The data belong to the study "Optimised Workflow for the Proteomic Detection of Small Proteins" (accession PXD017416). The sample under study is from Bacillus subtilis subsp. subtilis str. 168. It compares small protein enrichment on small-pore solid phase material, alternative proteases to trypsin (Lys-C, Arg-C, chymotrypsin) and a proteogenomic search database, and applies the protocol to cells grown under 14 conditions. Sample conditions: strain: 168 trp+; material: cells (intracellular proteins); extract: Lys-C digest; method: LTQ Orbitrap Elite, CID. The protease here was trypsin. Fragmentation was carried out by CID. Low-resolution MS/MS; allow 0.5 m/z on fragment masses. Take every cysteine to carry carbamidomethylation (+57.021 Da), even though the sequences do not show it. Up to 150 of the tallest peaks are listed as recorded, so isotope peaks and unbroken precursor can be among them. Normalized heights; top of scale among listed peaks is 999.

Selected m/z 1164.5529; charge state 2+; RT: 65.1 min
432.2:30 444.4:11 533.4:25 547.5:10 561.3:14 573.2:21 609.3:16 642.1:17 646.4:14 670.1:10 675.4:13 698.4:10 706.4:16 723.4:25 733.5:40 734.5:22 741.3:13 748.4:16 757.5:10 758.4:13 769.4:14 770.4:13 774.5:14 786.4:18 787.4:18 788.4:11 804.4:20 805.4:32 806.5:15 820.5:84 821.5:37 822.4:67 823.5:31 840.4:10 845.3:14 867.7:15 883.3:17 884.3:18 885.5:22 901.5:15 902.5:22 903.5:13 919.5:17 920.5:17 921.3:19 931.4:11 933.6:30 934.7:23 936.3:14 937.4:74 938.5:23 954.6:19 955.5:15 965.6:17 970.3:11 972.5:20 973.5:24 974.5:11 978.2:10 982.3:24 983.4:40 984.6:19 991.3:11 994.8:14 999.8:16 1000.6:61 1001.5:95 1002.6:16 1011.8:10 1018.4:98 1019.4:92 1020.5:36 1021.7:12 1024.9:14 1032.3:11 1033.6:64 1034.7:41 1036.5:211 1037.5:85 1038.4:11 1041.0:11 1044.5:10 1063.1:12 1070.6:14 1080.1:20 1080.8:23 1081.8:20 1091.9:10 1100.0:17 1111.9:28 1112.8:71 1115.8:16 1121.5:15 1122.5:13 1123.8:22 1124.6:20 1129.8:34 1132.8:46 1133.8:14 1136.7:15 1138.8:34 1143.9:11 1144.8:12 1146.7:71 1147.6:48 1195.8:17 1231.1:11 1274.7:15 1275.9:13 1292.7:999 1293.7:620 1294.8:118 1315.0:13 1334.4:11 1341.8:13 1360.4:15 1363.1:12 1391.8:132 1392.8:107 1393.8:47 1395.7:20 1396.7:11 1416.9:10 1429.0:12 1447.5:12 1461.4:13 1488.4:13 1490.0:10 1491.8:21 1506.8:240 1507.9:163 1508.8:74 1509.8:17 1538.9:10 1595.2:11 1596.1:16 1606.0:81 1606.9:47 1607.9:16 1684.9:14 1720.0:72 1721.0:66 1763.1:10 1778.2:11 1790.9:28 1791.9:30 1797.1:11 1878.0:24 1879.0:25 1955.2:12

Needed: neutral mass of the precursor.
With 1.00728 as the proton mass, (m/z − 1.00728) × 2 = 2327.091 Da.

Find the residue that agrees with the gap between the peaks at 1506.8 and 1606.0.
A residue mass of 99.1, that of valine (V), matches the observed gap of 99.2.

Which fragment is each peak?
{"1292.7": "y12", "1293.7": "y12 isotope", "1506.8": "y14", "1036.5": "b10", "1507.9": "y14 isotope", "1391.8": "y13", "1392.8": "y13 isotope", "1018.4": "b10-H2O", "1037.5": "b10 isotope", "820.5": "y8", "1606.0": "y15", "937.4": "b9", "1508.8": "b14", "1720.0": "y16", "822.4": "b8", "1721.0": "y16 isotope", "1033.6": "y20++", "1606.9": "y15 isotope", "733.5": "y7", "821.5": "y8 isotope", "805.4": "b8-NH3", "823.5": "b8 isotope", "432.2": "y4", "933.6": "y9", "1791.9": "y17 isotope", "1790.9": "y17", "533.4": "y5", "723.4": "b7", "1878.0": "y18", "1080.8": "y10", "938.5": "b9 isotope", "734.5": "y7 isotope", "1491.8": "b14-NH3", "1081.8": "y10 isotope", "1509.8": "b14 isotope", "806.5": "b8-NH3 isotope"}

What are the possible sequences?
M[Oxidation]DSTSANVDVPDFLSSLTGDIK [very high]